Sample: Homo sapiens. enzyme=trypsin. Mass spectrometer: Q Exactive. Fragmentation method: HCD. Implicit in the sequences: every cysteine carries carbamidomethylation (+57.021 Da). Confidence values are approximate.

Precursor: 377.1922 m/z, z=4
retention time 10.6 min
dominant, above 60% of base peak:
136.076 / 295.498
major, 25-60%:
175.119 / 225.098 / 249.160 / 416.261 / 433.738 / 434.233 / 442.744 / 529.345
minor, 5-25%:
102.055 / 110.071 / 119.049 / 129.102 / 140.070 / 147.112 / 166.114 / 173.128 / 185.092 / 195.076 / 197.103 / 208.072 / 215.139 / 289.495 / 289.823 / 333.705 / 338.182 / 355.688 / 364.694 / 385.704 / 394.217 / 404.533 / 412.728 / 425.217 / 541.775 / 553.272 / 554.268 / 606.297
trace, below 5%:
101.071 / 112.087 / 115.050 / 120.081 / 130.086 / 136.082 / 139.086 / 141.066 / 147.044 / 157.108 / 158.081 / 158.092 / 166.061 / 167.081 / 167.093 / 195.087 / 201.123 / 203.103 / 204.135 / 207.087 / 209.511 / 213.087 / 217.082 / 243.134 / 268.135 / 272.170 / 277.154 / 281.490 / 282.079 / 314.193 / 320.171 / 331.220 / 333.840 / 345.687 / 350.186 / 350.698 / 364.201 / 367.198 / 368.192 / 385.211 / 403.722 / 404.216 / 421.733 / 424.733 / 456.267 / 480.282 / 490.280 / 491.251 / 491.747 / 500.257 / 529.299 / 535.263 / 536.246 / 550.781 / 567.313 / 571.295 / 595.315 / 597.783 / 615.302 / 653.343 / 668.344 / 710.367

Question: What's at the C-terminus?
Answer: Arginine, i.e. R.

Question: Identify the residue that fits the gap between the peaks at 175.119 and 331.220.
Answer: The observed gap, 156.101, agrees with the residue mass of arginine (R), 156.101.

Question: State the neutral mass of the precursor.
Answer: The m/z less the proton mass (1.00728), all multiplied by 4, is 1504.740 Da.

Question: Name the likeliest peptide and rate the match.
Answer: YIETDPANRDRR (99%)

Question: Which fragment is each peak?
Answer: 102.055 (immonium E); 112.087 (immonium R-NH3); 136.076 (immonium Y); 157.108 (y(1)-H2O); 158.092 (y(1)-NH3); 166.114 (y(2) 2+); 175.119 (y(1)); 185.092 (int DP-CO); 213.087 (int DP); 215.139 (int IE-CO); 217.082 (int TD); 243.134 (int IE); 249.160 (a(2)); 277.154 (b(2)); 295.498 (y(7) 3+); 314.193 (y(2)-NH3); 331.220 (y(2)); 333.840 (y(8) 3+); 350.186 (y(5)-NH3 2+); 385.211 (y(6)-H2O 2+); 385.704 (y(6)-NH3 2+); 394.217 (y(6) 2+); 433.738 (y(7)-H2O 2+); 434.233 (y(7)-NH3 2+); 442.744 (y(7) 2+); 491.251 (y(8)-H2O 2+); 491.747 (y(8)-NH3 2+); 500.257 (y(8) 2+); 541.775 (y(9)-H2O 2+); 550.781 (y(9) 2+); 554.268 (int PANRD); 606.297 (y(10)-H2O 2+); 615.302 (y(10) 2+); 710.367 (int PANRDR)

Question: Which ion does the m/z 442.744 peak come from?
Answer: The signal at m/z 442.744 is annotated y(7) 2+: the last 7 residues (PANRDRR), charge 2+.